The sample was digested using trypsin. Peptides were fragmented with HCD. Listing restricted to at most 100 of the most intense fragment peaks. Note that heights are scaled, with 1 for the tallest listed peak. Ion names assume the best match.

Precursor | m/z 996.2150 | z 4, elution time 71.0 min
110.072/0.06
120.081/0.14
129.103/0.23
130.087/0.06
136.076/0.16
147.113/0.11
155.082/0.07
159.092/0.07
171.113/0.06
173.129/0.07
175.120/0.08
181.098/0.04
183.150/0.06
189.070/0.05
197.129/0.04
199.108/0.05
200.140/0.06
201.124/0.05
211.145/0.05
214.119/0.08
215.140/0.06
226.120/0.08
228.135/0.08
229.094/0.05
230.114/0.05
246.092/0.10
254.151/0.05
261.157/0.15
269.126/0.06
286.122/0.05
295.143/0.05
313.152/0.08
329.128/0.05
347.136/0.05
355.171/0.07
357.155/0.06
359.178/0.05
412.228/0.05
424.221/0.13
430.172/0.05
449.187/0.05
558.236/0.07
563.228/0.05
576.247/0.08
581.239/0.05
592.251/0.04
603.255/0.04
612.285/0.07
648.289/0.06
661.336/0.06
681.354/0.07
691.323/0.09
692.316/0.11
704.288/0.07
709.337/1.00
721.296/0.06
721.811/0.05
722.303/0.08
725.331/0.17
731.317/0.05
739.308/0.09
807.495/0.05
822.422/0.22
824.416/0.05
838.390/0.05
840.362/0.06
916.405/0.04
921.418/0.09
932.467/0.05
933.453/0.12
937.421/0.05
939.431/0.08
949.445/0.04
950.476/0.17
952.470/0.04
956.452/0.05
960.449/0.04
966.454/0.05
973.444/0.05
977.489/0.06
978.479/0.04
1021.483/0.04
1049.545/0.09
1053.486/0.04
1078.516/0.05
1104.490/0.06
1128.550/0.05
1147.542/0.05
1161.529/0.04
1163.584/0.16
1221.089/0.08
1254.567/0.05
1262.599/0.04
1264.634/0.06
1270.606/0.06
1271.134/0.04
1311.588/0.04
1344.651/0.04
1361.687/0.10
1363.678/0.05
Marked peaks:
147.113  y1+
261.157  y2+
424.221  y3+
612.285  y5+
709.337  y6+
355.171  y6++
822.422  y7+
950.476  y8+
1049.545  y9+
1163.584  y10+
1264.634  y11+
1361.687  y12+
681.354  y12++
1021.483  y18++
1128.550  y20++
1221.089  y22++
1270.606  y23++
189.070  b2+
246.092  b3+
347.136  b4+
576.247  b6+
739.308  b7+
840.362  b8+
939.431  b9+
1053.486  b10+
129.103  y1-H2O+
130.087  y1-NH3+
692.316  y6-NH3+
933.453  y8-NH3+
1344.651  y12-NH3+
329.128  b4-H2O+
430.172  b5-H2O+
558.236  b6-H2O+
721.296  b7-H2O+
921.418  b9-H2O+
155.082  PG internal
171.113  PT-CO internal
173.129  TV-CO internal
181.098  PT-H2O internal
183.150  LP-CO internal
197.129  TL-H2O internal
199.108  PT internal
200.140  NI-CO internal
201.124  TV internal
211.145  LP internal
214.119  VN internal
215.140  TL internal
228.135  NI internal
229.094  NN internal
230.114  TQ internal
286.122  PGM internal
295.143  NPT-H2O internal
313.152  NPT internal
357.155  NNQ internal
359.178  LMN internal
449.187  PGMY internal
563.228  PGMYN internal
136.076  immonium Y
Call: MGGTTQYTVNNQM[Oxidation]VNATLMNIADNPTNVQLPGMYNK plus a sodium ion in place of a proton (+21.982 Da), site not determined - highly likely, 90%